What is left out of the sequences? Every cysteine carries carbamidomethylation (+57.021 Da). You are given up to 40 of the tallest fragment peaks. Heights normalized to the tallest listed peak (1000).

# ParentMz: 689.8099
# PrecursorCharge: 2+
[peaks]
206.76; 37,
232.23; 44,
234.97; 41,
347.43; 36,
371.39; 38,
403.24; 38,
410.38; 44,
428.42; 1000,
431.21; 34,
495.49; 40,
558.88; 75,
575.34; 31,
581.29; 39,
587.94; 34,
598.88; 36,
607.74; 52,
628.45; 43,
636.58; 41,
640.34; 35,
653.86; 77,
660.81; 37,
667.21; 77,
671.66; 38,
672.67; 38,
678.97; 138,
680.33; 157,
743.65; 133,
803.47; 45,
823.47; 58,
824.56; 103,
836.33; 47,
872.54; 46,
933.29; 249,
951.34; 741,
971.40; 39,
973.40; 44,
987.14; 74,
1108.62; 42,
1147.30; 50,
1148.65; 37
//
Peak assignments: 232.23 is y2, 428.42 is y4, 628.45 is y6, 743.65 is y7, 872.54 is y8, 558.88 is y10++, 951.34 is b8, 410.38 is y4-H2O, 933.29 is b8-H2O, 680.33 is prec-H2O++
Match: DFEDEDSLPVGR, confident
Elemental formula: C58H87N15O24
Theoretical neutral mass: 1377.6048 Da
Precursor error: +0.3 ppm
Matched intensity: 63%
Cleavages seen: 6 of 11
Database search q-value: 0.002
From protein: Glyoxal oxidase (M408DRAFT_16683, A0A0C2XDS2)
Taxon: Serendipita vermifera
Order not fixed by the main ion series: D1-F2, E3-D4, S7-L8, P9-V10, G11-R12

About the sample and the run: Source species: Serendipita vermifera MAFF 305830. Enzymatic digestion was performed using trypsin. MS2 resolution: low (0.5 m/z tolerance).